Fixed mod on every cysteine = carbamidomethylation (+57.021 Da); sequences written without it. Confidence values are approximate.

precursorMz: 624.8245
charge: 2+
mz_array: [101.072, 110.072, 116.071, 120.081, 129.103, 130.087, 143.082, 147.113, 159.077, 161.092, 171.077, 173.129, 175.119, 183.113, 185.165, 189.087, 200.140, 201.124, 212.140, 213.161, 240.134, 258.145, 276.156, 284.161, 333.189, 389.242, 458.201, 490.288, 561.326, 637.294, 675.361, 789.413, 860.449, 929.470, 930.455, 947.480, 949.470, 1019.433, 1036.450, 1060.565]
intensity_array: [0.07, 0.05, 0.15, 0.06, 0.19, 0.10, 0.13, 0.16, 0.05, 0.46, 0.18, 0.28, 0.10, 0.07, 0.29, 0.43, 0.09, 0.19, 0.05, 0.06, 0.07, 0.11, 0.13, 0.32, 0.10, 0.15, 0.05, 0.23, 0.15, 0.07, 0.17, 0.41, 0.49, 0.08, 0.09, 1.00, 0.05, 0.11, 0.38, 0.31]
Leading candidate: TSLSANNATLEK
Est. probability: 99%
Runners-up: -
PTMs: none
Theoretical neutral mass: 1247.6357 Da
Precursor mass error: -1.0 ppm
Matched intensity: 73%
Protein's organism: Homo sapiens
Measured neutral mass: 1247.634 Da
Peak annotations:
- 147.113: y1
- 276.156: y2
- 389.242: y3
- 490.288: y4
- 561.326: y5
- 789.413: y7
- 860.449: y8
- 947.480: y9
- 1060.565: y10
- 189.087: b2
- 129.103: y1-H2O
- 130.087: y1-NH3
- 258.145: y2-H2O
- 929.470: y9-H2O
- 930.455: y9-NH3
- 171.077: b2-H2O
- 284.161: b3-H2O
- 161.092: a2
- 159.077: int(SA)
- 173.129: int(SL-CO)
- 183.113: int(SL-H2O)
- 201.124: int(SL)

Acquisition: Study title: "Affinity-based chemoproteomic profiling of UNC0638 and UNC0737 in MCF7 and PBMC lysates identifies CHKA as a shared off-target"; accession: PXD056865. Taxon: Homo sapiens. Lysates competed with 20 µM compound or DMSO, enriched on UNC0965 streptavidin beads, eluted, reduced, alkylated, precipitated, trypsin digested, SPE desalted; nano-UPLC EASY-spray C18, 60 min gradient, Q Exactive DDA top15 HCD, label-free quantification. Conditions of this sample: strain: MCF7; material: whole cell lysate; extract: affinity pull-down on immobilised UNC0965 (biotinylated UNC0638). For digestion, trypsin was used. Which instrument? Q Exactive. The peak lists were processed by MaxQuant, which moves fragments of known charge to their 1+ m/z.